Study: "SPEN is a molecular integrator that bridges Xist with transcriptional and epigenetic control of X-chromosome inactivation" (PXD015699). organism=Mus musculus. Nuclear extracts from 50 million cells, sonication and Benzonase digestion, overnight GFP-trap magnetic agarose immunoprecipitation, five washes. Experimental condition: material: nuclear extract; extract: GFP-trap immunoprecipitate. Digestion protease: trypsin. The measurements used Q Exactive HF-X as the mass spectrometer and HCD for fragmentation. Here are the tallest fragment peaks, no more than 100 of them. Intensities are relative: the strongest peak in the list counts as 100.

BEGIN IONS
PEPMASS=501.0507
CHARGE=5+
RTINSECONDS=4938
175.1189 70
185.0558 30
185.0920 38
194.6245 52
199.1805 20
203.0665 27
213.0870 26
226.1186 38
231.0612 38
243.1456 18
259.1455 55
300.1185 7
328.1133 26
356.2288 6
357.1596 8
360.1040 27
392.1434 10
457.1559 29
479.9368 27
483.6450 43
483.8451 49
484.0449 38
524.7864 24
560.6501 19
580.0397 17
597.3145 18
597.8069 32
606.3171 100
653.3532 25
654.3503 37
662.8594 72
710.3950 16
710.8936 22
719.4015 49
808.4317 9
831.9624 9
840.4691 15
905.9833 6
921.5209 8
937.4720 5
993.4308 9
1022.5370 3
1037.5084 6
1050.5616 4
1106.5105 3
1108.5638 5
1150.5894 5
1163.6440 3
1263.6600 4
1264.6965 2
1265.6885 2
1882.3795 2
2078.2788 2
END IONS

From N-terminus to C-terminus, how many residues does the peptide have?
20 residues.

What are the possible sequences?
SPDDEFMNKLIYFLRDEGRR
Estimated confidence: 99%

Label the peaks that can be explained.
175.12  y1+ +R
194.62  y3++ +GR
259.15  y4++ +E
524.79  y8++
606.32  y9++ +Y
662.86  y10++ +I
719.40  y11++ +L
479.94  y11+++
840.47  y13++ +NK
560.65  y13+++
905.98  y14++ +M
653.35  y15+++ +F
483.65  y19^5
185.09  b2+ +SP
300.12  b3+ +D
597.31  y9-H2O++
597.81  y9-NH3++
654.35  y10-NH3++
710.40  y11-H2O++
710.89  y11-NH3++
831.96  y13-NH3++
203.07  internal DD-CO
213.09  internal PD
231.06  internal DD
243.15  internal NK
328.11  internal PDD
356.23  internal NKL
360.10  internal DDE
392.14  internal DEF
457.16  internal PDDE
483.85  y19^5 isotope
484.04  y19^5 2nd isotope